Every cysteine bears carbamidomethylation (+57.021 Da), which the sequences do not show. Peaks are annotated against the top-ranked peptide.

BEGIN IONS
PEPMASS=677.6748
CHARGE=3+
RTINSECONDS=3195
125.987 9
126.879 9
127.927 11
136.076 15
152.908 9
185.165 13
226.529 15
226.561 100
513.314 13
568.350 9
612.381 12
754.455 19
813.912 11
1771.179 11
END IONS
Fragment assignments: 513.314 is y4; 612.381 is y5 +V; 754.455 is y7 +AA; 136.076 is immonium Y
Peptide call: SGMNVGRDEPAYAAVQLPR [60%]; none of these [40%]
Neutral mass: 2030.003 Da

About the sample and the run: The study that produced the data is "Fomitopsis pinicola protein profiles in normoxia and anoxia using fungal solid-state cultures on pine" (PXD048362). The sample was prepared from Fomitopsis pinicola. The proteins were cleaved with trypsin. Run on Orbitrap Exploris 480.